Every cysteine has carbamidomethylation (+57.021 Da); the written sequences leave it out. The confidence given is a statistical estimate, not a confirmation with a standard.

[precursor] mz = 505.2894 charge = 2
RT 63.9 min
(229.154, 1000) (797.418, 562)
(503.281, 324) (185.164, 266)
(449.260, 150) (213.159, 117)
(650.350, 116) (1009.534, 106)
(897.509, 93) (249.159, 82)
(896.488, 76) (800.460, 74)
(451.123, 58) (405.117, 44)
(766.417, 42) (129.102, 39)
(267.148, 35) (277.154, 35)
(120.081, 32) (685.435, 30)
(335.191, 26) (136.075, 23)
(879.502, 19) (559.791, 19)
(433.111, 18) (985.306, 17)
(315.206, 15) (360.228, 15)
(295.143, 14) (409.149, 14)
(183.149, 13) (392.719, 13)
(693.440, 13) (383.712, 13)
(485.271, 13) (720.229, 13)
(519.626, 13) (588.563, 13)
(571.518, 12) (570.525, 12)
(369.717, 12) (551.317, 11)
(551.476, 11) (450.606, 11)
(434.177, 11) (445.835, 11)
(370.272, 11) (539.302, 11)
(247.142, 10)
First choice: IVFFPATSK (prob. 99%)
Chemical formula: C50H76N10O12; Theoretical neutral mass: 1008.5644 Da; Mass error: -0.2 ppm; Matched intensity: 45%; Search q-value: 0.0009; Protein match: Brefeldin A-inhibited guanine nucleotide-exchange protein 1 (ARFGEF1, Q9Y6D6); Neutral mass: 1008.564 Da
Peak labels: 120.081 is immonium F, 129.102 is y1-H2O, 185.164 is a2, 213.159 is b2, 247.142 is int(VF), 267.148 is int(FF-CO), 295.143 is int(FF), 335.191 is y3, 360.228 is b3, 485.271 is y5-H2O, 503.281 is y5, 650.350 is y6, 797.418 is y7, 896.488 is y8

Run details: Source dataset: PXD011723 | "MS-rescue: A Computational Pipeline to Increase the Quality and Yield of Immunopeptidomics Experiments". The sample under study is from Homo sapiens. The sample: strain: Jurkat; material: cells; health: T-cell acute lymphoblastic leukemia; treatment: lysis with Triton X-100; dose: 0.113% (w/v); detergent concentration: high relative to critical micelle concentration; extract: HLA class I immunoprecipitation (W6/32); fraction: pooled odd fractions. Enzyme: none (no digestion step). MS instrument: Orbitrap Fusion Lumos.